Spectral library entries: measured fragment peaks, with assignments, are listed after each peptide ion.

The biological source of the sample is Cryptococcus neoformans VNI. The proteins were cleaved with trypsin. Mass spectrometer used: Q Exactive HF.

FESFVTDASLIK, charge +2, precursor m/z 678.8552
'70.066' '64'
'72.081' '212' [V immonium]
'84.045' '40' [E-H2O immonium]
'84.081' '38' [K-NH3 immonium]
'86.097' '939' [L/I immonium]
'102.055' '49' [E immonium]
'116.071' '168'
'120.081' '944' [F immonium]
'127.051' '40'
'129.102' '58' [y1-H2O]
'130.086' '76' [y1-NH3]
'131.118' '82'
'136.076' '70'
'147.113' '216' [y1]
'172.071' '136'
'173.128' '249' [internal-VT-CO]
'175.119' '40'
'186.091' '47'
'201.123' '196' [internal-VT]
'207.113' '113' [internal-SF-CO]
'216.098' '32'
'219.149' '53' [internal-FV-CO]
'225.123' '69'
'229.155' '56'
'235.108' '131' [internal-SF]
'242.150' '215'
'247.143' '38' [internal-FV]
'249.123' '980' [a2]
'257.162' '32'
'260.197' '79' [y2]
'273.108' '67'
'277.118' '999' [b2]
'284.161' '80'
'302.170' '53'
'304.059' '100'
'311.171' '36'
'329.182' '73'
'334.176' '58' [internal-SFV]
'346.139' '190' [b3-H2O]
'364.150' '307' [b3]
'383.228' '105'
'406.161' '54'
'412.291' '34'
'424.253' '39'
'440.285' '33'
'460.312' '60' [y4]
'463.219' '35' [internal-ESFV]
'465.214' '74'
'493.208' '112' [b4-H2O]
'511.216' '43' [b4]
'531.350' '100' [y5]
'592.278' '40' [b5-H2O]
'610.286' '44' [b5]
'645.319' '68'
'646.378' '88' [y6]
'669.852' '37' [parent-H2O^2+]
'713.296' '77'
'747.425' '316' [y7]
'758.400' '35'
'767.394' '37'
'768.396' '63'
'808.429' '37'
'815.364' '33'
'846.492' '104' [y8]
Confidence: 0.99